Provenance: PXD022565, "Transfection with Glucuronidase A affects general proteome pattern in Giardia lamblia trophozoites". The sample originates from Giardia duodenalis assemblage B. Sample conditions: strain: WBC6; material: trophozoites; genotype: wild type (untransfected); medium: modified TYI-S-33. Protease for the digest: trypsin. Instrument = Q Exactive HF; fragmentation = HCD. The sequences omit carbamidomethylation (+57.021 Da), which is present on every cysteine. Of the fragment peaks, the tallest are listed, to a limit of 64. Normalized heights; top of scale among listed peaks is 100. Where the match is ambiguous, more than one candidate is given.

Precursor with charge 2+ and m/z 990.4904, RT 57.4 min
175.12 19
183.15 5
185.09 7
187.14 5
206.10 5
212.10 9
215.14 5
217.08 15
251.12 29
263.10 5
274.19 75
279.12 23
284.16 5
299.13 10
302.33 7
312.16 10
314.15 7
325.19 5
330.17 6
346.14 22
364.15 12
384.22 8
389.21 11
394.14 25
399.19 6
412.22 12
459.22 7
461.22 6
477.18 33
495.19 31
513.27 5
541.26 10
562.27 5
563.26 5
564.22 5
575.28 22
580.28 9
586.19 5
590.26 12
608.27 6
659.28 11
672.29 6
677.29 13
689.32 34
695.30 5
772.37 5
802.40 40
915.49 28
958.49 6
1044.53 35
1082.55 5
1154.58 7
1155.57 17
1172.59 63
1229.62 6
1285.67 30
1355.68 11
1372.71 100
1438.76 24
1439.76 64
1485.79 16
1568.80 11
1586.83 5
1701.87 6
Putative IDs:
- MFDTISIQEILNGEDVR [0.99]
Modified residues: none
Elemental formula: C85H138N22O30S
Matched intensity: 75%
Bonds covered: 14 of 16
From protein: Dynamin GTPase (QR46_4229, A0A132NNZ5)
Organism: Giardia duodenalis
Order taken from the database: M1-F2, G13-E14
Peak assignments: y12 = 1372.71, y2 = 274.19, y10 = 1172.59, y7 = 802.40, y9 = 1044.53, y6 = 689.32, b4-H2O = 477.18, b4 = 495.19, y11 = 1285.67, a2 = 251.12, y8 = 915.49, b3 = 394.14, b2 = 279.12, y5 = 575.28, internal FDT-H2O = 346.14, y1 = 175.12, y10-NH3 = 1155.57, y13 = 1485.79, internal DT = 217.08, b6-H2O = 677.29, internal FDT = 364.15, b5-H2O = 590.26, y12-NH3 = 1355.68, y3 = 389.21, internal DTI-H2O = 312.16, a5 = 580.28, y10-H2O = 1154.58, internal DTI = 330.17, y15 = 1701.87, b5 = 608.27, y6-NH3 = 672.29, y14 = 1586.83, b6 = 695.30, internal TI = 215.14, internal TI-CO = 187.14, internal FD = 263.10